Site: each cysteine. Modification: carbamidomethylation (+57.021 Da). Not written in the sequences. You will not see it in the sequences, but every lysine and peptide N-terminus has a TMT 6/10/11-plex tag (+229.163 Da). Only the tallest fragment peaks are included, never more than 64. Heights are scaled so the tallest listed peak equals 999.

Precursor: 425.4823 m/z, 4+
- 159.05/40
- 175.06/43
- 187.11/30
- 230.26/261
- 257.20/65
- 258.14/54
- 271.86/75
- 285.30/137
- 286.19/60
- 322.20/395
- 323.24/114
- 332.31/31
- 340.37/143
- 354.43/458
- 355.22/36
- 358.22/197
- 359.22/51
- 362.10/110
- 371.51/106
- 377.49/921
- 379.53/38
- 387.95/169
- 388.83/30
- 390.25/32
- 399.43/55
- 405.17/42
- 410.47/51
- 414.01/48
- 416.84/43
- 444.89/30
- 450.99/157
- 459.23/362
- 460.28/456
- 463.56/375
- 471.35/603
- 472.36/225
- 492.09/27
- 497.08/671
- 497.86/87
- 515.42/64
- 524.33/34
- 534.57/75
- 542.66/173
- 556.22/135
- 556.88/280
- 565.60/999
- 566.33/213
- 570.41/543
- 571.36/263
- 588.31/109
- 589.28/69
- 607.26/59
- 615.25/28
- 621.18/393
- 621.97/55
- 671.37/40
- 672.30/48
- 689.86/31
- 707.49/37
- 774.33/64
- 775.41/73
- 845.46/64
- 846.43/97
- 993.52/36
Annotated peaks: y1 at 175.06; y2 at 322.20; y3 at 459.23; y3^2 at 230.26; y4 at 588.31; y5 at 774.33; y5^2 at 387.95; y6 at 845.46; y7^2 at 497.08; y8^2 at 565.60; y8^3 at 377.49; y10^2 at 671.37; b1 at 358.22; b2 at 471.35; b3 at 570.41; b4 at 707.49; b4^2 at 354.43; b6^2 at 463.56; b8^2 at 621.18; b9^3 at 460.28; b7^2 or y8-H2O^2 at 556.22; W immonium at 159.05; b1 isotope at 359.22; b2 isotope at 472.36; b3 isotope at 571.36
Best candidate: QLVHFAWEHFR [very high, 99%]
Mods: only the fixed ones
Precursor mass error: +0.4 ppm
Explained intensity: 73%
Cleavages seen: 10 of 10
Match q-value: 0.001

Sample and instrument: Organism: Homo sapiens. Conditions of this sample: run type: fraction series; strain: Jurkat; material: cells; health: T-cell acute lymphoblastic leukemia cell line; time: 4 hours; tmt channels: vehicle (DMSO) x3, ALV1 1 µM, ALV2 1 µM; fraction: 9. Protease for the digest: trypsin. These are CID spectra acquired on Orbitrap Fusion Lumos. The fragment scans are low resolution (about ±0.5 m/z).